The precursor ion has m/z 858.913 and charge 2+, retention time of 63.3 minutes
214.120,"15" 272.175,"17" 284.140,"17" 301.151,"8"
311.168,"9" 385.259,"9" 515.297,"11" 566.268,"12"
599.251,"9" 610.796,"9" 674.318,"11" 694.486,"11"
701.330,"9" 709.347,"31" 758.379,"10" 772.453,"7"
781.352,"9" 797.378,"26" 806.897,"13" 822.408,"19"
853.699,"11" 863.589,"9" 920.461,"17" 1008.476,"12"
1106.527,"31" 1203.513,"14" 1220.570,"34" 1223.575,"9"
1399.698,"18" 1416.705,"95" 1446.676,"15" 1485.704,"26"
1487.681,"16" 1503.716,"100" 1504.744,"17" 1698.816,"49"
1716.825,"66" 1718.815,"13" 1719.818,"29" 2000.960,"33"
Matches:
- NVSPVNGEVFC[+57.0215]EIPR	secure, 99%
Modifications: carbamidomethylation on C11 | Chemical formula: C74H117N21O24S | Calculated mass: 1715.8301 Da | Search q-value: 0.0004 | Measured neutral mass: 1715.811 Da
Fragment ions: y13 (1503.716), y12 (1416.705), y10 (1220.570), y9 (1106.527), b8 (797.378), y13-18 (1485.704), y7 (920.461), y2 (272.175), b2 (214.120), y5 (674.318), y10^2+ (610.796), y3 (385.259), b3 (301.151)

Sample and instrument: Digested with trypsin. Data acquired on timsTOF Pro.